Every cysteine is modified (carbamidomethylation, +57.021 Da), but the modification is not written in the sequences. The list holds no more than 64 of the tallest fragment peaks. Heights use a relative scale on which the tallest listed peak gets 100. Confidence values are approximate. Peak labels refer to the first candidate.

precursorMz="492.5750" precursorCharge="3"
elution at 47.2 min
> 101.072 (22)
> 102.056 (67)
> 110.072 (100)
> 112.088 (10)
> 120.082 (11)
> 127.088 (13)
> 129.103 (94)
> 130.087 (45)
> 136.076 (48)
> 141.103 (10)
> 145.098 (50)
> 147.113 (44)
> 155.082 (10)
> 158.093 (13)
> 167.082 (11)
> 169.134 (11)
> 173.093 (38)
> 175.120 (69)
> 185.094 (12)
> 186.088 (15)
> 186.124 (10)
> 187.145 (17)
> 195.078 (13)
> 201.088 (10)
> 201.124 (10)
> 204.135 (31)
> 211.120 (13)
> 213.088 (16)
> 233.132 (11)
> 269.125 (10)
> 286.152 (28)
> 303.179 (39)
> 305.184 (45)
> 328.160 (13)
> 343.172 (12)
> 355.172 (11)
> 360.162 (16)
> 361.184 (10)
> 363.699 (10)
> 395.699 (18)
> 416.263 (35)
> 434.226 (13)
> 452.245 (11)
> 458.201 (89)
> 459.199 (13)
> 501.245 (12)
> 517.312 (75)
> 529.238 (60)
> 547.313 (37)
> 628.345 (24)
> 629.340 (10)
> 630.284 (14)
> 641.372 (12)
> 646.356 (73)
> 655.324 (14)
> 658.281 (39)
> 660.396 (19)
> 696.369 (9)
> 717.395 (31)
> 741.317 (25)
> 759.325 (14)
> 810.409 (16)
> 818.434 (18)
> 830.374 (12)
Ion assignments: 175.12 = y1+ +R, 303.18 = y2+ +Q, 416.26 = y3+ +I, 517.31 = y4+ +T, 646.36 = y5+ +E, 717.40 = y6+ +A, 818.43 = y7+ +T, 343.17 = b3+ +ARD, 458.20 = b4+ +N(deam), 529.24 = b5+ +A, 658.28 = b6+ +E, 759.33 = b7+ +T, 830.37 = b8+ +A, 158.09 = y1-NH3+, 286.15 = y2-NH3+, 628.35 = y5-H2O+, 501.25 = y9-NH3++, 211.12 = b2-NH3+, 741.32 = b7-H2O+, 630.28 = a6+, 101.07 = Q immonium, 102.06 = E immonium, 112.09 = R-NH3 immonium
Best hit: ARDN(deam)AETAETIQR
Conf.: 0.98
Intensity explained: 46%; Cleavages seen: 10 of 12; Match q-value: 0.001; Protein: 30S ribosomal protein S1 (rpsA, A0ABR4RBB5); Taxon: Bordetella bronchiseptica; Stretches of unproven order: A1-D3

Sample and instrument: Source species: Bordetella bronchiseptica. Recorded for this sample: material: cells; medium: Stainer-Scholte medium. Digestion protease: trypsin. Instrument | Q Exactive.